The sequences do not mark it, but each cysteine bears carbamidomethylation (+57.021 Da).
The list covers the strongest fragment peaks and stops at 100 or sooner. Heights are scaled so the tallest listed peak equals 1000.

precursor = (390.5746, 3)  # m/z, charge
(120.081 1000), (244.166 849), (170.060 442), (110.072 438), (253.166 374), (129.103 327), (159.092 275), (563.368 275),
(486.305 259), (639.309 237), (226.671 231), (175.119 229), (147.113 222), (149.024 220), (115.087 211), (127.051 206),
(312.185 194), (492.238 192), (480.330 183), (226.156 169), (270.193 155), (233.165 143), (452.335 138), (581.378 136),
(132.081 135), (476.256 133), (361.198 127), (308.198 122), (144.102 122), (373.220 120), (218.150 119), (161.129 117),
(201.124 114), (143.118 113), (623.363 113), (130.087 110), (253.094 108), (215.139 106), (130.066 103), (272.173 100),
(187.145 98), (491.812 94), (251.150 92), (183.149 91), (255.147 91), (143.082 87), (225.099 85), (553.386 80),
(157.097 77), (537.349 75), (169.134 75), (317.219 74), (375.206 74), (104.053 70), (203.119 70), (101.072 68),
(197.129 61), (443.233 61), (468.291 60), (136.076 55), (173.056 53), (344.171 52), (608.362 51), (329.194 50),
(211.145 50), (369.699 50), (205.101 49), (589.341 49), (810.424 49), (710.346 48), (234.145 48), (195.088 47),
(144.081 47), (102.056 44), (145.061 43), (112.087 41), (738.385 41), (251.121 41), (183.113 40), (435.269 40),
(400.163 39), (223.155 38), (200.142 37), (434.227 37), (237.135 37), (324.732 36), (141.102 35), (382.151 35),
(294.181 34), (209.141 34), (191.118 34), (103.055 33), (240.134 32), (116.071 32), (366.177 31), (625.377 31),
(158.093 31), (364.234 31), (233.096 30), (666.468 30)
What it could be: {"LRPLTLTMPK": "99%"}
PTMs: none
Share of listed intensity explained: 31%
Cleavages seen: 7 of 9
Protein match: Mannose-1-phosphate guanyltransferase (mpg-1, Q7RVR8)
Neutral mass: 1168.702 Da
Identified fragments: [(104.053, "M immonium"), (112.087, "R-NH3 immonium"), (129.103, "y1-H2O"), (130.087, "y1-NH3"), (147.113, "y1"), (175.119, "b3-H2O++"), (226.156, "y2-H2O"), (244.166, "y2"), (253.166, "b2-NH3"), (270.193, "b2"), (375.206, "y3"), (443.233, "int LTMP"), (452.335, "a4"), (468.291, "int RPLT"), (476.256, "y4"), (480.330, "b4"), (553.386, "a5"), (563.368, "b5-H2O"), (581.378, "b5"), (589.341, "y5")]

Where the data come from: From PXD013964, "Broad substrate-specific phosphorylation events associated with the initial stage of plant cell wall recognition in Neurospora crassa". The sample originates from Neurospora crassa. Sample details: strain: FGSC 2489; genotype: wild type; medium: Vogel's salts, pre-grown on 2% sucrose; treatment: D-galacturonic acid + L-rhamnose; dose: 1 mM each; time: 2 minute. Cleaved with trypsin. What were the spectra measured on? Q Exactive.